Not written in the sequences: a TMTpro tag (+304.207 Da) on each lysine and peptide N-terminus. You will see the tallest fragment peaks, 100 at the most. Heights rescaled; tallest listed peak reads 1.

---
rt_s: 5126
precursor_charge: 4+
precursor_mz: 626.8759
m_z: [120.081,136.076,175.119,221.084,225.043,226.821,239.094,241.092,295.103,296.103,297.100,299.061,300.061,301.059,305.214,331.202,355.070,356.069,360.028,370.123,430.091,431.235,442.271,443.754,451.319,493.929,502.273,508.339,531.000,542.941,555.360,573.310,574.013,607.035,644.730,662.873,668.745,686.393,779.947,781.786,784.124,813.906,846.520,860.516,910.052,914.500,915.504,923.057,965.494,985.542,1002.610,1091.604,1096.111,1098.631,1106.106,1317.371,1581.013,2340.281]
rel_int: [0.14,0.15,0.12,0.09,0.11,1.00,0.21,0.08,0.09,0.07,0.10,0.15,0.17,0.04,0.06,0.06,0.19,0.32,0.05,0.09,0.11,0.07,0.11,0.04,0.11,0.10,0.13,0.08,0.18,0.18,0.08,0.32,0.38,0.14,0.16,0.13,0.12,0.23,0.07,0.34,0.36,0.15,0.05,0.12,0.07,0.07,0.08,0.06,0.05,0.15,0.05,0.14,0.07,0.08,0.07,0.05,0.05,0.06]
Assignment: RAELEAKLAEVLAAANAR, 99%
Molecular formula: C97[13C]14H192N28[15N]4O32
Calculated mass: 2503.4732 Da
Precursor error: +0.5 ppm
Matched intensity: 30%
Cleavages seen: 10 of 17
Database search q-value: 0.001
Order not fixed by the main ion series: R1-E3, L4-K7, A15-A17
Fragment ions:
  175.12 y1
  431.24 y4
  502.27 y5
  573.31 y6
  686.39 y7
  914.50 y9
  985.54 y10
  1098.63 y11
  331.20 b3(2+)
  531.00 b9(3+)
  860.52 b10(2+)
  574.01 b10(3+)
  910.05 b11(2+)
  607.04 b11(3+)
  644.73 b12(3+)
  443.75 b5-NH3(2+)
  305.21 whole tag
  915.50 y9 iso1

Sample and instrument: Peptides were produced with trypsin as the protease. Measured on Orbitrap Fusion Lumos.